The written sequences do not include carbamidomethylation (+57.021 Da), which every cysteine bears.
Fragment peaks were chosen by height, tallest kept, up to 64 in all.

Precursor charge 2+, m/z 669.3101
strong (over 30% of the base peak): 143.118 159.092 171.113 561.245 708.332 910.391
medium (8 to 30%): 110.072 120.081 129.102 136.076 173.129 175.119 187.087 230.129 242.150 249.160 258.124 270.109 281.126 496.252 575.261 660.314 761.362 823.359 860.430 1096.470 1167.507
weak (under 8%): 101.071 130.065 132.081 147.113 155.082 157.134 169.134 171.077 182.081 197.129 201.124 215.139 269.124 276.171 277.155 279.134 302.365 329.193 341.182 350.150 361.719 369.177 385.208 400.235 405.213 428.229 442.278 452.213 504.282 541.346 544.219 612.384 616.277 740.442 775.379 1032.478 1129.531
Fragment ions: 175.119 -> y1, 496.252 -> y4, 708.332 -> y6, 823.359 -> y7, 910.391 -> y8, 1096.470 -> y9, 1167.507 -> y10, 171.113 -> b2, 242.150 -> b3, 428.229 -> b4, 143.118 -> a2, 400.235 -> a4, 230.129 -> int(AW-CO), 258.124 -> int(AW), 136.076 -> imm. Y, 159.092 -> imm. W
Peptide call: AVAWSN(deam)PDTGYR
How sure: 99%
Modifications: deamidation on N6 | Elemental formula: C59H84N16O20 | Monoisotopic mass: 1336.6048 Da | Precursor mass error: +0.6 ppm | Explained intensity: 56% | Bond coverage: 7 of 11 | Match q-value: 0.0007 | Observed mass: 1336.606 Da | Order taken from the database: A1-V2, P7-D8, T9-Y11

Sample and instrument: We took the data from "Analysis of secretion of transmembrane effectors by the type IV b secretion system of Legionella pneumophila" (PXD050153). Species of origin: Legionella pneumophila. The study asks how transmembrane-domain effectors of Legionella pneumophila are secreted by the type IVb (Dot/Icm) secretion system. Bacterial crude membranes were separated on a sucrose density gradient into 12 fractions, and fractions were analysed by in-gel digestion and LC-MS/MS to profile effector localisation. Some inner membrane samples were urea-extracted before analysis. The sample was digested using trypsin. Mass spectrometer: Q Exactive. Fragmentation method: HCD.